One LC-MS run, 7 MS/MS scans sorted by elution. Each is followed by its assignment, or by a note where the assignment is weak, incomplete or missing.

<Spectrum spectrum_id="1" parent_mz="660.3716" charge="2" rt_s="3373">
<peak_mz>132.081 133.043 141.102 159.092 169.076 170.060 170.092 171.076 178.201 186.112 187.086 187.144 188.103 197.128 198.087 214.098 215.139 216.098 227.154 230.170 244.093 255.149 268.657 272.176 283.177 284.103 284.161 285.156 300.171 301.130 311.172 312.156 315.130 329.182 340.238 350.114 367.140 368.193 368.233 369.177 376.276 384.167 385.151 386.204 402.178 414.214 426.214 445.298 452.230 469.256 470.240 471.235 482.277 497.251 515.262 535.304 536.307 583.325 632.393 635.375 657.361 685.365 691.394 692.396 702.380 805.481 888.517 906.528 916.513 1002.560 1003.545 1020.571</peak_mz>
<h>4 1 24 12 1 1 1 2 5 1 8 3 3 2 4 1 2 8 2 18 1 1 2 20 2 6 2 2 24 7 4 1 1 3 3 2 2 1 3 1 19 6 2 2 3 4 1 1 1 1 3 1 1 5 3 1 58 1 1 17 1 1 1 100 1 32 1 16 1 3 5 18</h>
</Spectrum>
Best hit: LWNTLGVC[Carbamidomethyl]K[TMT6plex] (99%)
Formula: C57[13C]4H99N14[15N]O15S; Calculated mass: 1318.7270 Da; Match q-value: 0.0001; Protein match: Small ribosomal subunit protein RACK1 (Rack1, P68040); Measured neutral mass: 1318.729 Da; Residues whose order the peaks leave open: L1-W2
What each peak is:
y1 376.276
y2 536.307
y3 635.375
y4 692.396
y5 805.481
y6 906.528
y7 1020.571
b2 300.171
b3 414.214
b4 515.262
b6 685.365
y6-H2O 888.517
y7-H2O 1002.560
y7-NH3 1003.545
b4-H2O 497.251
a2 272.176
TL-CO internal 187.144
NT-CO internal 188.103
TL-H2O internal 197.128
NT-H2O internal 198.087
TL internal 215.139
NT internal 216.098
WN internal 301.130
NTL-H2O internal 311.172
NTL internal 329.182
WNT-H2O internal 384.167
NTLG internal 386.204
WNT internal 402.178
immonium C(cam) 133.043
immonium W 159.092
whole tag 230.170

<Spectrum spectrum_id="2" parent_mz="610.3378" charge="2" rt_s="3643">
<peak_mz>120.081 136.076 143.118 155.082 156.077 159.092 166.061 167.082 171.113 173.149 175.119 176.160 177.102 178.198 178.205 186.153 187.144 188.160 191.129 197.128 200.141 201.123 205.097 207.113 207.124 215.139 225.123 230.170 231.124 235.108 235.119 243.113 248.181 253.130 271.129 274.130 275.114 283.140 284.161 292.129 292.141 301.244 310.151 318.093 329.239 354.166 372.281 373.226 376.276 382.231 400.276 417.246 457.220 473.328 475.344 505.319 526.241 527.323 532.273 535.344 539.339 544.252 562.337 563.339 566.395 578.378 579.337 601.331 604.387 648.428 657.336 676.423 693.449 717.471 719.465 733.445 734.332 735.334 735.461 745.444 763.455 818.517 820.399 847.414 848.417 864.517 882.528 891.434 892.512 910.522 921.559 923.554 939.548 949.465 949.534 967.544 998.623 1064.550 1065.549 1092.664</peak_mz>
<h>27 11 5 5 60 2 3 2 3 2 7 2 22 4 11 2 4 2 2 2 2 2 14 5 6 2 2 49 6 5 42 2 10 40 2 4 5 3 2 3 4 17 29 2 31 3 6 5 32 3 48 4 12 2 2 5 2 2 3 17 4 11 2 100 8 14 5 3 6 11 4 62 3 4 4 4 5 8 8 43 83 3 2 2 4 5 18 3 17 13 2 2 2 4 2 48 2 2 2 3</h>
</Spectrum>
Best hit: [TMT6plex]-VAYISFGPH (99%)
Formula: C56[13C]4H87N12[15N]O14; Calculated mass: 1218.6600 Da; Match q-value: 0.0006; Measured neutral mass: 1218.661 Da; Residues whose order the peaks leave open: none
What each peak is:
y1 156.077
y2 253.130
y3 310.151
y4 457.220
y5 544.252
y6 657.336
y7 820.399
y8 891.434
b1 329.239
b2 400.276
b3 563.339
b4 676.423
b5 763.455
b6 910.522
b7 967.544
y2-H2O 235.119
y3-H2O 292.141
y5-H2O 526.241
b5-H2O 745.444
b6-H2O 892.512
b7-H2O 949.534
a1 301.244
a2 372.281
a3 535.344
a4 648.428
a5 735.461
a6 882.528
a7 939.548
p-H2O++ 601.331
GP internal 155.082
FG-CO internal 177.102
IS internal 201.123
FG internal 205.097
AY-CO internal 207.113
AY internal 235.108
SFG internal 292.129
immonium F 120.081
immonium Y 136.076
whole tag 230.170

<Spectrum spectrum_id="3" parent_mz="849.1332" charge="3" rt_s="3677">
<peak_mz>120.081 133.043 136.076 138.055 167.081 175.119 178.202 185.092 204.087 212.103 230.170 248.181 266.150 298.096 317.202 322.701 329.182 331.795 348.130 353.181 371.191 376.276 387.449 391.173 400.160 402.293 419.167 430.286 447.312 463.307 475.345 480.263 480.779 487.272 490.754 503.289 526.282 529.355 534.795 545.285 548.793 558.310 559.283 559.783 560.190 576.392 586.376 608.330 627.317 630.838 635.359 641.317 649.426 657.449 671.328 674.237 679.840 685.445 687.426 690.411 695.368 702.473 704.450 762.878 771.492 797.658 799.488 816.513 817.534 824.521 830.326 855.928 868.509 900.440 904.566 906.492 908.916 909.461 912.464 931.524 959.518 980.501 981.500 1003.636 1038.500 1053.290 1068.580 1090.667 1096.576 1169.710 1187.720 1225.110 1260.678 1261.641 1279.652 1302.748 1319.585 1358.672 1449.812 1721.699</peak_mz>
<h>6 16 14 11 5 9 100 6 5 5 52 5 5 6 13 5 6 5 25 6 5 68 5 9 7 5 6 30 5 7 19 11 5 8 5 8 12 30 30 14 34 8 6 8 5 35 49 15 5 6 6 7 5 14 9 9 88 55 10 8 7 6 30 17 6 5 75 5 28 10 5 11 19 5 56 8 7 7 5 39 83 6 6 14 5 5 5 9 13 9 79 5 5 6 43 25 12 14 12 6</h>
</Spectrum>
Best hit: [TMT6plex]-SIVGVNC[Carbamidomethyl]HFDPSVSLQTVK[TMT6plex] (99%)
Formula: C107[13C]8H187N27[15N]2O33S; Calculated mass: 2544.3776 Da; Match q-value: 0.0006; Protein match: Betaine--homocysteine S-methyltransferase 1 (Bhmt, O35490); Measured neutral mass: 2544.378 Da; Residues whose order the peaks leave open: none
What each peak is:
y1 376.276
y2 475.345
y3 576.392
y4 704.450
y5 817.534
y6 904.566
y7 1003.636
y8 1090.667
y9 1187.720
y10 1302.748
y11 1449.812
b1 317.202
b2 430.286
b3 529.355
b4 586.376
b5 685.445
b6 799.488
b7 959.518
b8 1096.576
b8++ 548.793
b10 1358.672
b10++ 679.840
y4-NH3 687.426
y9-H2O 1169.710
b10-NH3++ 671.328
b12-H2O++ 762.878
b14-H2O++ 855.928
b15-H2O++ 912.464
a2 402.293
a5 657.449
a6 771.492
a7 931.524
a8 1068.580
PS-H2O internal 167.081
PS internal 185.092
C[Carbamidomethyl]H internal 298.096
SLQ internal 329.182
PSVS internal 371.191
HFD internal 400.160
C[Carbamidomethyl]HFD internal 560.190
immonium F 120.081
immonium C(cam) 133.043
whole tag 230.170

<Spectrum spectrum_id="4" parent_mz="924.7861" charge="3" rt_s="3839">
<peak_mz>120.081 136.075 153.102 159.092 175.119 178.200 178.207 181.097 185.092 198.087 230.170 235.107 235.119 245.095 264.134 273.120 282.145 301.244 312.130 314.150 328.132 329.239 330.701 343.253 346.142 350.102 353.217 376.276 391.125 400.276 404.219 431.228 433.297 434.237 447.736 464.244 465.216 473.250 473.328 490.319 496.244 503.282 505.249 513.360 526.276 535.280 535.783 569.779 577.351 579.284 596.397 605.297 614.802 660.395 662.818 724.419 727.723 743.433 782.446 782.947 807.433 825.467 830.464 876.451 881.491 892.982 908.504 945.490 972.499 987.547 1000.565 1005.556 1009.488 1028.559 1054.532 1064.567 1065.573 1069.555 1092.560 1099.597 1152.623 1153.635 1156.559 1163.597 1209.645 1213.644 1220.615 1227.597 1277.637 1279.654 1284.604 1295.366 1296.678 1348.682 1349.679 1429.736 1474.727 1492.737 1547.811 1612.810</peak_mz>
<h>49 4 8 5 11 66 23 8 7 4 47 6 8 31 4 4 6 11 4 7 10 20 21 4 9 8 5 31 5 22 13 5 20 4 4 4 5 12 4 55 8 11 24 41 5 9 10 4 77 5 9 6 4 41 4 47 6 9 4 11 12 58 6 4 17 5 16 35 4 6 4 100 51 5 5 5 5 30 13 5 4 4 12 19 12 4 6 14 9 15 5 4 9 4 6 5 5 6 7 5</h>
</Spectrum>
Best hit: [TMT6plex]-VALMM[Dioxidation]SDFAGGASGFPM[Oxidation]TFSGGK[TMT6plex] (60%); or [TMT6plex]-VALM[Dioxidation]MSDFAGGASGFPM[Oxidation]TFSGGK[TMT6plex] (30%)
These differ only in where the modification sits.
Protein match: Cytidine monophosphate-N-acetylneuraminic acid hydroxylase (Cmah, Q61419); Measured neutral mass: 2771.336 Da
What each peak is (best match):
y1 376.276
y2 433.297
y3 490.319
y4 577.351
y5 724.419
y6 825.467
y7 972.499
y8 1069.555
y8++ 535.280
b1 329.239
b2 400.276
b3 513.360
b5 807.433
b7 1009.488
b8 1156.559
b9 1227.597
y7-CH4SO 908.504
y8-CH4SO 1005.556
y8-CH4SO++ 503.282
y8-H2O++ 526.276
y9-CH4SO 1152.623
y10-CH4SO 1209.645
y11-CH4SO 1296.678
b6-H2O 876.451
a1 301.244
GGAS internal 273.120
PM[Oxidation]T-H2O internal 328.132
PM[Oxidation]T internal 346.142
immonium F 120.081
whole tag 230.170
y8++ isotope 535.783
y9-CH4SO isotope 1153.635

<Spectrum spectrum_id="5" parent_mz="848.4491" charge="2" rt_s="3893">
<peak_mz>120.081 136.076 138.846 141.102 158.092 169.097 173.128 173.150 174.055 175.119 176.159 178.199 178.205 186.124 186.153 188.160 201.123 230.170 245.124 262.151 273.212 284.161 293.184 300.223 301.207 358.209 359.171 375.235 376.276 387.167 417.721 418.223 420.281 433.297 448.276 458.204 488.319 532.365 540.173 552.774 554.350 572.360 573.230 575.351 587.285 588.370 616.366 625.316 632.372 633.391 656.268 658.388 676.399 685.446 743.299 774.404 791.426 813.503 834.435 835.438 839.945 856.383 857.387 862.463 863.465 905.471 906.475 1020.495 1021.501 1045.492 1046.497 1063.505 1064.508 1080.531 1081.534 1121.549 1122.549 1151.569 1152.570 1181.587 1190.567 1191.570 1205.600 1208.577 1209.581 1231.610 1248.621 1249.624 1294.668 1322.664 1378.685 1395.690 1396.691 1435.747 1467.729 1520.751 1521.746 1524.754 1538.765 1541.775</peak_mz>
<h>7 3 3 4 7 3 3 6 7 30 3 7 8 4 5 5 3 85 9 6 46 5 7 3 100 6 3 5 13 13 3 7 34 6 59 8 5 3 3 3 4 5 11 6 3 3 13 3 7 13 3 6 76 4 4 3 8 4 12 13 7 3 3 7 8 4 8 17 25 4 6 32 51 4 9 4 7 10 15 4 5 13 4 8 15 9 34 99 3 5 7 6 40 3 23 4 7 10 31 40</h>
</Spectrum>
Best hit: [TMT6plex]-AFPAW[Dioxidation]ADTSILSR (90%)
Formula: C74[13C]4H119N18[15N]O23; Calculated mass: 1694.8831 Da; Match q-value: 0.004; Protein match: Methylmalonate-semialdehyde/malonate-semialdehyde dehydrogenase [acylating], mitochondrial (Aldh6a1, Q9EQ20); Measured neutral mass: 1694.884 Da; Residues whose order the peaks leave open: none
What each peak is:
y1 175.119
y2 262.151
y3 375.235
y4 488.319
y5 575.351
y6 676.399
y7 791.426
y8 862.463
y9 1080.531
y10 1151.569
y11 1248.621
y12 1395.690
b1 301.207
b2 448.276
b4 616.366
b5 834.435
b6 905.471
b7 1020.495
b8 1121.549
b9 1208.577
y1-NH3 158.092
y2-NH3 245.124
y3-NH3 358.209
y6-H2O 658.388
y7-NH3 774.404
y9-NH3 1063.505
b9-H2O 1190.567
a1 273.212
a2 420.281
a4 588.370
PA-CO internal 141.102
PA internal 169.097
SI-CO internal 173.128
SI internal 201.123
PAW[Dioxidation] internal 387.167
PAW[Dioxidation]A internal 458.204
PAW[Dioxidation]AD internal 573.230
immonium F 120.081
whole tag 230.170
y8 isotope 863.465

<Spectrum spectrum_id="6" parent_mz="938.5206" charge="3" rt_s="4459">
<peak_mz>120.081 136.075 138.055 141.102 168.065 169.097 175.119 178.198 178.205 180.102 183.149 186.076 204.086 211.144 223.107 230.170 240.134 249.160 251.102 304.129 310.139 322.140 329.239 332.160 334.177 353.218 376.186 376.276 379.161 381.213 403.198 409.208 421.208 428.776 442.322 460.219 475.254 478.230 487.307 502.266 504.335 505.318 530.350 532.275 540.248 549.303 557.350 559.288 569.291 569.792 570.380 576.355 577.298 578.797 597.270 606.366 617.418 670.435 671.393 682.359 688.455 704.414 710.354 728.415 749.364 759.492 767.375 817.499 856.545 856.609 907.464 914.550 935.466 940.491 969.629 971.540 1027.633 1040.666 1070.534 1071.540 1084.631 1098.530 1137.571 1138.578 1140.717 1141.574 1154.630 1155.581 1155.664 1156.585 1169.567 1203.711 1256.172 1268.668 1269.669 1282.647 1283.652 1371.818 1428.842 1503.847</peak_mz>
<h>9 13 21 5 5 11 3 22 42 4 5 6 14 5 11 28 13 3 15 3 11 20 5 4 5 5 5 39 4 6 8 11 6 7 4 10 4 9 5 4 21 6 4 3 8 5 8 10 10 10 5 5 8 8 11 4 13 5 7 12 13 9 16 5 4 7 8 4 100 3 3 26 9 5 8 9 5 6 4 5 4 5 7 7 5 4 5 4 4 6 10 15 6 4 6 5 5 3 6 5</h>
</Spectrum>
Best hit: SYAVVGVPPDVMGIGPAYAIPAALQK[TMT6plex] (98%)
Formula: C128[13C]4H210N29[15N]O35S; Calculated mass: 2812.5400 Da; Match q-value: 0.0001; Measured neutral mass: 2812.540 Da; Residues whose order the peaks leave open: S1-Y2, V5-G6, V7-I14, P16-Y18
What each peak is:
y1 376.276
y2 504.335
y3 617.418
y4 688.455
y5 759.492
y6 856.545
y6++ 428.776
y7 969.629
y8 1040.666
y11 1371.818
y12 1428.842
b2 251.102
b3 322.140
b4 421.208
b6 577.298
y2-NH3 487.307
b3-H2O 304.129
b4-H2O 403.198
b5-H2O 502.266
b6-H2O 559.288
a2 223.107
a6 549.303
PAA internal 240.134
PPD internal 310.139
PAY internal 332.160
YAV internal 334.177
VGVP internal 353.218
VPPD internal 409.208
PPDVM internal 540.248
PPDVMG internal 597.270
immonium Y 136.075
whole tag 230.170

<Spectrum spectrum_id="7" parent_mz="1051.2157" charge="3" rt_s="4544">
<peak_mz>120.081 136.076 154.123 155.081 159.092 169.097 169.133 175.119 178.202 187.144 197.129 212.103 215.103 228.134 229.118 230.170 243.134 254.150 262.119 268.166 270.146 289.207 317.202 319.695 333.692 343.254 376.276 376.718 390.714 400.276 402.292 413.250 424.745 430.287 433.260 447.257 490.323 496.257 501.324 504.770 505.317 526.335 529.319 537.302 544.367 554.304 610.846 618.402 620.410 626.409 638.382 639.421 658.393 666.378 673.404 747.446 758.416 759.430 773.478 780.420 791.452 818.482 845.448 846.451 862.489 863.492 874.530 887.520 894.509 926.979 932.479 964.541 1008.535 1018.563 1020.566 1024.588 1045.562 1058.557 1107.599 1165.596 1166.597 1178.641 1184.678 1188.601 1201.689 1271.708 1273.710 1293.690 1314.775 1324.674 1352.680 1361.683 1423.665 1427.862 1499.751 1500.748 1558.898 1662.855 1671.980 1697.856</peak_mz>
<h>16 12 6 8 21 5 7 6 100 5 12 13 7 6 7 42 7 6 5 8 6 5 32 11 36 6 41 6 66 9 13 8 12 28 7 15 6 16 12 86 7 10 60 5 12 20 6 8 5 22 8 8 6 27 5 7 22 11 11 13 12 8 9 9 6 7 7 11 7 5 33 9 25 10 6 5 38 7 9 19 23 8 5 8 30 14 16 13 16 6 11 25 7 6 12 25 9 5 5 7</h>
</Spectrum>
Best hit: [TMT6plex]-SIPVFNYQLYFQEPGVAEAELEK[TMT6plex] plus a sodium ion in place of a proton (+21.982 Da), site not determined (90%)
Protein match: Bifunctional epoxide hydrolase 2 (Ephx2, P34914); Measured neutral mass: 3150.625 Da
What each peak is:
y1 376.276
y2 505.317
y3 618.402
y4 747.446
y5 818.482
y7 1018.563
y10 1271.708
y13 1697.856
y21++ 1361.683
b1 317.202
b2 430.287
b4 626.409
b5 773.478
b6 887.520
b8 1178.641
y21-H2O++ 1352.680
b9-H2O 1273.710
a1 289.207
a2 402.292
GVA internal 228.134
PGV internal 254.150
immonium F 120.081
immonium Y 136.076
whole tag 230.170

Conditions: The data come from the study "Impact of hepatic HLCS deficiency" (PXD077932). The material is from Mus musculus. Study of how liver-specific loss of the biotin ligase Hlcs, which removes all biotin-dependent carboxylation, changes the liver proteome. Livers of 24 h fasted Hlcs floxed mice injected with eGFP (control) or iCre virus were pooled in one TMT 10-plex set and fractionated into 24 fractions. Liver lysed in 8 M urea/TEAB, digested with LysC and trypsin, TMT 10-plex labelled, basic pH reverse-phase fractionation into 24 fractions, each run 2 h on Easy nLC 1200 with Orbitrap Fusion Lumos, HCD MS2. Conditions of this sample: run type: fraction series; material: liver; genotype: Hlcs floxed; time: 24 h fasted; tmt mix: eGFP-injected control and iCre-injected Hlcs liver knockout; fraction: 10. Digestion: trypsin. Instrument: Orbitrap Fusion Lumos (fragmentation by HCD).